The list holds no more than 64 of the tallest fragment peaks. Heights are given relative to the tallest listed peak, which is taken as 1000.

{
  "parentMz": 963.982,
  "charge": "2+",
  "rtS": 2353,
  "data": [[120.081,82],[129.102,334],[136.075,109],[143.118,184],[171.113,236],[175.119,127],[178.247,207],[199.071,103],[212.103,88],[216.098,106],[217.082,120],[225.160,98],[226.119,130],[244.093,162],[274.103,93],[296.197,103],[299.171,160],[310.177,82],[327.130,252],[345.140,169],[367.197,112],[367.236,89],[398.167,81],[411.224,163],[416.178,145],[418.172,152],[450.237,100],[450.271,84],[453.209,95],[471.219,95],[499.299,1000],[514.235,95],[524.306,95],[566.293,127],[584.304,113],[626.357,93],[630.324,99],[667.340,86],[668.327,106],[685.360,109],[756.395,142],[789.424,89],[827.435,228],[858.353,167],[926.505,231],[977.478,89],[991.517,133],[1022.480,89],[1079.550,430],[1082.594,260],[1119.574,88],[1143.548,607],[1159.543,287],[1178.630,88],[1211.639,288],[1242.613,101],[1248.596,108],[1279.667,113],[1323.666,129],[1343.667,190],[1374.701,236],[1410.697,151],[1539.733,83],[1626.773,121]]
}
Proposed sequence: (ac)-EGNKITVPAGQYIM(ox)YGK 35%
Observed mass: 1925.949 Da
Annotated peaks:
129.10  y1-18
136.08  Y immonium
226.12  int. PAG
367.20  y3
450.24  y4-64
453.21  b4-18
471.22  b4
514.24  y4
566.29  b5-18
584.30  b5
630.32  int. PAGQYI
667.34  b6-18
668.33  b6-17
991.52  b10-18
1079.55  y10-64
1119.57  b11-18
1143.55  y10
1242.61  y11
1279.67  y12-64
1343.67  y12

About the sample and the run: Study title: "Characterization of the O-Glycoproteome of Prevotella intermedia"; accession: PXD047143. The sample is from Prevotella intermedia ATCC 25611 = DSM 20706. Sample conditions: strain: ATCC 25611. The proteins had been digested by trypsin. The instrument in this experiment was Orbitrap Fusion Lumos.